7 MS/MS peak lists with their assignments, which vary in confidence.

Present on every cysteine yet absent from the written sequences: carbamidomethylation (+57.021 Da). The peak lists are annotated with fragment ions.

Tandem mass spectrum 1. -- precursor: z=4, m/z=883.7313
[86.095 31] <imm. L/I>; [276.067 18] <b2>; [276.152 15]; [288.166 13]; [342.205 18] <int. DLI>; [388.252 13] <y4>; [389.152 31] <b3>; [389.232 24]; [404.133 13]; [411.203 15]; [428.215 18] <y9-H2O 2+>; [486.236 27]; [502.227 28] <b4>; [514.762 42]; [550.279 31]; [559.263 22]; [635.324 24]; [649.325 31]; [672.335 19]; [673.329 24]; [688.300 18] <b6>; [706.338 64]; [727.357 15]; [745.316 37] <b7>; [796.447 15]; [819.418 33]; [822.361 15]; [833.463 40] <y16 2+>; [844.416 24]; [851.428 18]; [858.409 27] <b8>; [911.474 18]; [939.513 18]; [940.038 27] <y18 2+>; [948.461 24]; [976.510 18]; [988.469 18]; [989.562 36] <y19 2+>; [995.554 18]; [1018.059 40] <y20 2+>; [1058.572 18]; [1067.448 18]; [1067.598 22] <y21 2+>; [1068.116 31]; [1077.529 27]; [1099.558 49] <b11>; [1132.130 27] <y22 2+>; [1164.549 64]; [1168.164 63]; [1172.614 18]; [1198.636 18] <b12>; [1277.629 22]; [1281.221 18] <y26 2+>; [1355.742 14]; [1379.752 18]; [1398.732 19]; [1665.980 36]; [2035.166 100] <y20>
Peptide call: CDLIADGIIGAVAEVGVNVPVVVRLEGNNAELGAK
Probability correct: 90%
Elemental formula: C153H259N43O50S
Explained intensity: 40%
Bond coverage: 16 of 34

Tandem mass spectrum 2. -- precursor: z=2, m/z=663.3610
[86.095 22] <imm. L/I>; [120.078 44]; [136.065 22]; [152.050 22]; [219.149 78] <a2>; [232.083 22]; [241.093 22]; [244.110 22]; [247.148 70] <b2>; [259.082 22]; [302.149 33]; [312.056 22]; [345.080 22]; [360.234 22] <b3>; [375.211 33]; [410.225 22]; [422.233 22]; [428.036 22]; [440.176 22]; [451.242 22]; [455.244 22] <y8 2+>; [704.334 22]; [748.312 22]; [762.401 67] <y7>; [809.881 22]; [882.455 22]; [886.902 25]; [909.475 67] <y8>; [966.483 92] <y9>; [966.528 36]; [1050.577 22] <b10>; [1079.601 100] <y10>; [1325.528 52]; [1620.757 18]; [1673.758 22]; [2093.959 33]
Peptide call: FVLGFAQSTVEK
Probability correct: 90%
Elemental formula: C62H96N14O18
Explained intensity: 45%
Bond coverage: 5 of 11

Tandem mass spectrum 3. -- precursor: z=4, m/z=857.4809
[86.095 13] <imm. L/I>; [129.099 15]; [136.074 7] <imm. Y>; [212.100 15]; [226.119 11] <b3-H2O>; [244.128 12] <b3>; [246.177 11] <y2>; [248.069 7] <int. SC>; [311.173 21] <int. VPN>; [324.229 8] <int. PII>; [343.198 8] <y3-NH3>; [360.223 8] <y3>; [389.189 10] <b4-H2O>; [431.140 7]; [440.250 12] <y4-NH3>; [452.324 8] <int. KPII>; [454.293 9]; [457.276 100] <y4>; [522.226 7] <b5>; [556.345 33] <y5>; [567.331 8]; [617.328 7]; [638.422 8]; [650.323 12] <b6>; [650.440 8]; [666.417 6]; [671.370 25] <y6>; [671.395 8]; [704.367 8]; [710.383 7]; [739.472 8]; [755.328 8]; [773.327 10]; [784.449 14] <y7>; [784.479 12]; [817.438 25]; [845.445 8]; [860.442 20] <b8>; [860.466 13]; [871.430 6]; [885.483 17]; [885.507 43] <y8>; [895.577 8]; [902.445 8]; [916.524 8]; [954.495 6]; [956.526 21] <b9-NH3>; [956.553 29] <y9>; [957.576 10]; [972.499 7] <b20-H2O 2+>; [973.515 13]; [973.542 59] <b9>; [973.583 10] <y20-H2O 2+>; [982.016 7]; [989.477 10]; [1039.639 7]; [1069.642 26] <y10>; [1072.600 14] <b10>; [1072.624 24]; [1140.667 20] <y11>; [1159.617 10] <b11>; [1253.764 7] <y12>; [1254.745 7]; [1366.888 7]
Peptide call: GVSYDKPIIVSCGSGVTAAVVLLALATLDVPNVK
Probability correct: 99%
Elemental formula: C154H260N38O47S
Explained intensity: 64%
Bond coverage: 18 of 33

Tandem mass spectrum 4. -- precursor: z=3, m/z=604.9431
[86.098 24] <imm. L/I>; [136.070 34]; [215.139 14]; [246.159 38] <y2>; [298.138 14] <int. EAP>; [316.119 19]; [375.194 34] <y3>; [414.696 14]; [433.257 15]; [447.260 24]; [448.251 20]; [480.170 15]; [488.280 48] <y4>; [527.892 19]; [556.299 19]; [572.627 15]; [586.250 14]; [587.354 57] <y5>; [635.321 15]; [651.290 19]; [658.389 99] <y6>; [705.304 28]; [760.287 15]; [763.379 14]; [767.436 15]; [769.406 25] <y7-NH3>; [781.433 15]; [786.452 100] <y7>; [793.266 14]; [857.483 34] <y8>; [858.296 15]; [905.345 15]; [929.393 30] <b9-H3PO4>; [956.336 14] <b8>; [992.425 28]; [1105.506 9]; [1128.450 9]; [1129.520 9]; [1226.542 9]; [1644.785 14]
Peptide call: YDEAPS[+79.9663]NVAQAVIEAR
Probability correct: 80%
Other contenders: Y[+79.9663]DEAPSNVAQAVIEAR, 5%
Too few site-determining ions to place the modification firmly.

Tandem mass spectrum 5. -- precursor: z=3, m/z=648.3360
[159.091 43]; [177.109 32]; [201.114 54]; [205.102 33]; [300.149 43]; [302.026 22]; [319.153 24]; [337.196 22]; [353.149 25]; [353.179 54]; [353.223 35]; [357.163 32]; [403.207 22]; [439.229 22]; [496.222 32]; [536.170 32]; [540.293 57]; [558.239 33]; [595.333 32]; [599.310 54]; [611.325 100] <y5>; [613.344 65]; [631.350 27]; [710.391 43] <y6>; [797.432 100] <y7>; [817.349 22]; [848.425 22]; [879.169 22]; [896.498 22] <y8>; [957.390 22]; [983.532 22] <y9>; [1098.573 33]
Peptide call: EVAVDAIFDSVSVATTYR
Probability correct: 90%
Elemental formula: C86H135N21O30
Explained intensity: 24%
Bond coverage: 5 of 17

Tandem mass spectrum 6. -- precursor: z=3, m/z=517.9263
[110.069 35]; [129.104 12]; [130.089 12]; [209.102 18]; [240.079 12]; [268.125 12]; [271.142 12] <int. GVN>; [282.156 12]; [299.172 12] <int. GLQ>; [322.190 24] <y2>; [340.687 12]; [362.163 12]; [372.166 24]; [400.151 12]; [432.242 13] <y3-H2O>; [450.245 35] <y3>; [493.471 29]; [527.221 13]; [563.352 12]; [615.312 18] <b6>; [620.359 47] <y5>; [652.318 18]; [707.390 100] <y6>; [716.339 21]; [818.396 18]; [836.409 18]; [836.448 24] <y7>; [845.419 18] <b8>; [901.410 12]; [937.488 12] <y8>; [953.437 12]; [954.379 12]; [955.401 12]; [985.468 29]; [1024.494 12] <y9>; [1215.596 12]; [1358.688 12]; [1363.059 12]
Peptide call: KEGVNSTESGLQFR
Probability correct: 90%
Elemental formula: C65H106N20O24
Explained intensity: 44%
Bond coverage: 7 of 13

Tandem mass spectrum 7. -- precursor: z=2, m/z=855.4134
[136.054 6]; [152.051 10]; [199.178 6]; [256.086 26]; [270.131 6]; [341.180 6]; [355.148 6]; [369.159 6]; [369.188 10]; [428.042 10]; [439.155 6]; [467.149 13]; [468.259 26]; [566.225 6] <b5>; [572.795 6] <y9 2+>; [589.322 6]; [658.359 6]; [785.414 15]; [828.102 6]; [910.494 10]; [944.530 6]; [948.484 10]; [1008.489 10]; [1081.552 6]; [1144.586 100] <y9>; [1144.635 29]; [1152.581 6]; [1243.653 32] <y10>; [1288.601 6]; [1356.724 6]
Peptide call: DS[+79.9663]AIVPVYYYVNAR
Probability correct: 60%
Other contenders: something unlisted, 40%

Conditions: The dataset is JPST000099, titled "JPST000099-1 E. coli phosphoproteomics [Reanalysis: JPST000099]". The analysed material came from Escherichia coli. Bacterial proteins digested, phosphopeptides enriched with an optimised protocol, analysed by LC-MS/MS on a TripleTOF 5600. Enzymatic digestion was performed using trypsin. The peptides were measured on TripleTOF 5600.